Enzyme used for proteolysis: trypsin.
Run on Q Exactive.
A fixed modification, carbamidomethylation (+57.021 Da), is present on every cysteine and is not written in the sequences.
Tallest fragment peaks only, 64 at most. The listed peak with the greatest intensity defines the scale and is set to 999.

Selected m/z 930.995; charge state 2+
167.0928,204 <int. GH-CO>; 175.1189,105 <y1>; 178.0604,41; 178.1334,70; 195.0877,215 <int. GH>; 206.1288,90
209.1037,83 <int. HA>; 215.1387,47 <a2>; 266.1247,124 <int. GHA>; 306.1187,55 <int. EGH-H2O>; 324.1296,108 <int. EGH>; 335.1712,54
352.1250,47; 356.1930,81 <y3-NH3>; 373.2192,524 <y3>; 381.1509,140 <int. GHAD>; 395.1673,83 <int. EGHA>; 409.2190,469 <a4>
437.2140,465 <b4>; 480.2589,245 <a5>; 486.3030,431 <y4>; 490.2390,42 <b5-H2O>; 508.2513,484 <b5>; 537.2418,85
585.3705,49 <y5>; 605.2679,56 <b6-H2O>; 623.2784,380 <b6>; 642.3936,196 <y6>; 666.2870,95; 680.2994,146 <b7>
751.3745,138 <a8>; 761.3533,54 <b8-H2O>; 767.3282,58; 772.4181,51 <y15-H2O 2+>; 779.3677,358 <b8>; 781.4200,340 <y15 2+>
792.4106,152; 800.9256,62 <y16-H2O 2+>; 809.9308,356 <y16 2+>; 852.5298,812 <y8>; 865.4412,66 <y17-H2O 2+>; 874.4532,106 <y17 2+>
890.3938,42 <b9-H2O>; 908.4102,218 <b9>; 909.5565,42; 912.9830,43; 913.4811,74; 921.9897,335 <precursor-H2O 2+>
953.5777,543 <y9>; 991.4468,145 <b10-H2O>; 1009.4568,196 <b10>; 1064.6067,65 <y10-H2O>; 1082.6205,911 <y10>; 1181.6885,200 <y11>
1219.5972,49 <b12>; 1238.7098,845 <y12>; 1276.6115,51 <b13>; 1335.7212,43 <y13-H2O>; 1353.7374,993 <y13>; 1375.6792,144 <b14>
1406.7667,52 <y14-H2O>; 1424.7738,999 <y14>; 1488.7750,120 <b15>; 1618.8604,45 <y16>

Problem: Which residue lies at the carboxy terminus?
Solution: Arginine [R].

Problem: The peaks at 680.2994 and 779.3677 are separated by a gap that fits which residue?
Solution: The difference is 99.0683, which corresponds to valine (V), residue mass 99.0684.

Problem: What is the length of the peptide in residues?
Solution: Residues: 18.

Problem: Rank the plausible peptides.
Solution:
1) LEGHADGVETPLGVLPTR (0.99)

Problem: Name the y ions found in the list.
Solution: y1, y3, y4, y5, y6, y8, y9, y10, y11, y12, y13, y14, y15, y16 and y17.

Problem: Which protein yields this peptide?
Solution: Phosphoenolpyruvate carboxykinase [GTP] (pckG, Q0RCJ7), residues 529 to 546.

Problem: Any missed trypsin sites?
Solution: None.